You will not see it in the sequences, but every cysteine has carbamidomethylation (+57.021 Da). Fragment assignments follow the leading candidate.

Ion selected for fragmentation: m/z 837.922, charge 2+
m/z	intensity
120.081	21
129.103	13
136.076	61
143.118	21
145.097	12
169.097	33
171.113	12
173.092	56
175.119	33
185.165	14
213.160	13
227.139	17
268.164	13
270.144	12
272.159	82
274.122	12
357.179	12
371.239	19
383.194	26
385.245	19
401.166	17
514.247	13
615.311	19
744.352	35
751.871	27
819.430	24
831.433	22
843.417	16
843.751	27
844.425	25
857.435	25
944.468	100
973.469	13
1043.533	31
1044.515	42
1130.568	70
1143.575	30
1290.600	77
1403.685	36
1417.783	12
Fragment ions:
m/z 143.118: int AV-CO
m/z 145.097: a2
m/z 171.113: int AV
m/z 173.092: b2
m/z 175.119: y1
m/z 185.165: int VL-CO
m/z 213.160: int VL
m/z 272.159: b3
m/z 274.122: int LC
m/z 371.239: y3
m/z 385.245: b4
m/z 615.311: y5
m/z 744.352: y6
m/z 857.435: y7
m/z 944.468: y8
m/z 1043.533: y9
m/z 1130.568: y10
m/z 1290.600: y11
Likeliest peptide: TAVLCSVSLEEDVPR, near certain
Matched intensity: 56% | Cleavages seen: 11 of 14

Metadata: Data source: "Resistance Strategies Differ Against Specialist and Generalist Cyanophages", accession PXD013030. Peptides were generated by digestion with trypsin. Fragmentation: HCD; instrument: Q Exactive.